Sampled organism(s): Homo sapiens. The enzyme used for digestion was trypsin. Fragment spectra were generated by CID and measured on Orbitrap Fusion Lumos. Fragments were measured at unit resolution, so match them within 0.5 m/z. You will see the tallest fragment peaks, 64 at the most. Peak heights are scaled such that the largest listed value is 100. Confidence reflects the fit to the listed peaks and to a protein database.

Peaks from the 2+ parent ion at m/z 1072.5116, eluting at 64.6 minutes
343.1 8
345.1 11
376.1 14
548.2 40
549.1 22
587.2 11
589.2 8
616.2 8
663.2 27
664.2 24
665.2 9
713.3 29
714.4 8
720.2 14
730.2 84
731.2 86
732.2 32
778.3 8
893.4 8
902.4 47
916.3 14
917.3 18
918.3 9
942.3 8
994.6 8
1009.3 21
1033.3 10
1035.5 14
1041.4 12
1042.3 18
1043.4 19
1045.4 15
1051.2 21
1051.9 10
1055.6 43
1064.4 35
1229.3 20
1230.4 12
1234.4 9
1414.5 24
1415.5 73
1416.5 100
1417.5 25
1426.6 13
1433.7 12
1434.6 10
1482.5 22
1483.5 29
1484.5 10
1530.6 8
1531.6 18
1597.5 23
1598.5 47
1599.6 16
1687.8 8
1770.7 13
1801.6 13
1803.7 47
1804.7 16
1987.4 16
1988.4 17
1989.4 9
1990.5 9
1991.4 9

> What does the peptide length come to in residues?
Residues: 15.

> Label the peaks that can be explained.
[(376.1, "y1"), (548.2, "y3"), (663.2, "y4"), (778.3, "y5"), (1042.3, "y7"), (1414.5, "y10"), (345.1, "b1"), (730.2, "b5"), (916.3, "b7"), (713.3, "b5-NH3"), (587.2, "a4"), (1064.4, "prec-NH3++"), (714.4, "b5-NH3 M+1")]

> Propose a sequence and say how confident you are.
(+229.16)-DNGVDGEWTYDDATK(+229.16), very strong, 99%

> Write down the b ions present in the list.
b1, b5 and b7.